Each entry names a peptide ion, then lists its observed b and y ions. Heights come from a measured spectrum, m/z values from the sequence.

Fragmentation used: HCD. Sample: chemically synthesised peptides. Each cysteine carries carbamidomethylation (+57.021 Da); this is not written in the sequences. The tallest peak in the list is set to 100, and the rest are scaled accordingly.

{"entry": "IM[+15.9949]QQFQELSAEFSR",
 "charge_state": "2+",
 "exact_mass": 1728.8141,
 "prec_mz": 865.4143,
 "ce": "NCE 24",
 "moz": [175.119,261.127,262.151,389.185,409.219,517.244,533.762,538.262,607.296,609.299,664.312,671.325,696.331,735.355,792.371,808.872,809.415,921.413,938.458,1034.498,1066.516,1121.530,1192.567,1213.585,1321.609,1341.643,1468.678,1469.702,1555.710,1616.737],
 "I": [9,68,25,34,45,42,1,36,2,39,31,1,100,48,17,40,48,22,60,18,71,6,4,83,8,39,4,73,1,1],
 "ion": ["y1","b2","y2","b3","y3","b4","y9^2","y4","y10^2","y5","b5","y11^2","y6","y12^2","b6","y13^2","y7","b7","y8","b8","y9","b9","b10","y10","b11","y11","b12","y12","b13","y13"]}

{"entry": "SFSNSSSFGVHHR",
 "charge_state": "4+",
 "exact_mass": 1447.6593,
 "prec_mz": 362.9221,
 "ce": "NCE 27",
 "moz": [175.119,225.122,235.108,303.167,312.178,376.701,420.217,449.237,463.733,548.305,605.327,752.395],
 "I": [61,52,67,54,60,76,85,74,17,16,100,21],
 "ion": ["y1","y3^2","b2","y5^2","y2","y6^2","y7^2","y3","y8^2","y4","y5","y6"]}

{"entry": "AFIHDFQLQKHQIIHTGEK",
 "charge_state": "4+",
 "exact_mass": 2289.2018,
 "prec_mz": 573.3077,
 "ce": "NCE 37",
 "moz": [147.113,219.113,276.155,332.197,333.177,366.179,434.225,531.788,571.283,584.283,653.678,684.367,691.373,731.351,797.452,859.410,911.484,925.510],
 "I": [100,40,11,14,38,17,76,18,68,16,17,44,13,19,16,18,20,11],
 "ion": ["y1","b2","y2","b3","y3","b6^2","y4","y9^2","y5","b5","y16^3","y6","y17^3","b6","y7","b7","y15^2","y8"]}

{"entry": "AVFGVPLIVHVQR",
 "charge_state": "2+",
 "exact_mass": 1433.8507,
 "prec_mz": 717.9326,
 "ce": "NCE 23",
 "moz": [171.113,175.119,303.178,318.181,375.203,402.246,474.271,481.301,530.835,539.305,559.346,571.324,632.880,638.373,684.408,751.457,797.492,864.541,896.560,961.594,1033.619,1060.663,1117.684,1132.688,1260.746,1264.752],
 "I": [2,1,2,2,37,2,32,28,2,6,4,1,19,6,1,3,2,2,1,100,1,1,5,1,1,2],
 "ion": ["b2","y1","y2","b3","b4","y3","b5","y8^2","y9^2","y4","y10^2","b6","y11^2","y5","b7","y6","b8","y7","b9","y8","b10","y9","y10","b11","b12","y11"]}

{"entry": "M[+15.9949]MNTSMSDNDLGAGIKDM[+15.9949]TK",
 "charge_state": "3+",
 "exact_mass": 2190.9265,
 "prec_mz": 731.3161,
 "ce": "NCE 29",
 "moz": [147.113,248.160,279.083,393.126,468.745,494.174,510.223,525.287,638.318,697.335,740.851,806.371,808.423,849.887,900.411,936.482,957.433,1049.566,1278.636],
 "I": [41,13,79,39,12,20,22,24,32,25,75,38,39,90,67,58,100,23,11],
 "ion": ["y1","y2","b2","b3","y9^2","b4","y4","y10^2","y5","y13^2","y14^2","y15^2","y7","y16^2","y17^2","y9","y18^2","y10","y12"]}